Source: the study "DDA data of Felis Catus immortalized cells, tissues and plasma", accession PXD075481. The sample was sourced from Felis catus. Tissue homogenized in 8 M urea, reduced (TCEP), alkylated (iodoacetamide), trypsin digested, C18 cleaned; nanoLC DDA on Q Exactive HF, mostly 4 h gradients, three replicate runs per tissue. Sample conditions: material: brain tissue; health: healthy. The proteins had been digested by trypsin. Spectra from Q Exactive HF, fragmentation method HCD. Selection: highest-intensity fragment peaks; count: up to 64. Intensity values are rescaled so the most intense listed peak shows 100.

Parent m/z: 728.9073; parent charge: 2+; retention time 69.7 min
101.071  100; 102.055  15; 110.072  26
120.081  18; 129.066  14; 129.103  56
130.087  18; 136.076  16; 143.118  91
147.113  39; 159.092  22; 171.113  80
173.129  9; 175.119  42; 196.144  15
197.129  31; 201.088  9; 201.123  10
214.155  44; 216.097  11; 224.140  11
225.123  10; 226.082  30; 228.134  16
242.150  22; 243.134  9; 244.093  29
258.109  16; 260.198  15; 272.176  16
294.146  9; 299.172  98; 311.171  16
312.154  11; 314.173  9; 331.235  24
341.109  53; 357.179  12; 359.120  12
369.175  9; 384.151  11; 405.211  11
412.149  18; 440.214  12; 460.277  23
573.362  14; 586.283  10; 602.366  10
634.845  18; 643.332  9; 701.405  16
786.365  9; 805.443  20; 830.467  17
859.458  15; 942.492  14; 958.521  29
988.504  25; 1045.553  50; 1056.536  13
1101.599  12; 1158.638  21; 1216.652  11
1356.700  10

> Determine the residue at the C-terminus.
It is lysine (K).

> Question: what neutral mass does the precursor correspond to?
Neutral mass = 2 × (m/z − 1.00728) = 1455.800 Da.

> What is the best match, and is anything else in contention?
AVQLSGAEQLEALK, 0.99

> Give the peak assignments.
147.11 [y1 +K], 260.20 [y2 +L], 331.24 [y3 +A], 460.28 [y4 +E], 573.36 [y5 +L], 830.47 [y7 +EQ], 958.52 [y9 +GA], 1045.55 [y10 +S], 1158.64 [y11 +L], 171.11 [b2 +AV], 299.17 [b3 +Q], 129.10 [y1-H2O], 130.09 [y1-NH3], 634.85 [y12-H2O²⁺], 143.12 [a2], 216.10 [int SGA], 258.11 [int GAE], 314.17 [int LEA], 101.07 [Imm-Q], 102.06 [Imm-E]
Looks chimeric with: ENLLEEQGSIAVR [z=2] - 175.12 [y1], 244.09 [b2], 357.18 [b3], 602.37 [y6], 859.46 [y8], 988.50 [y9]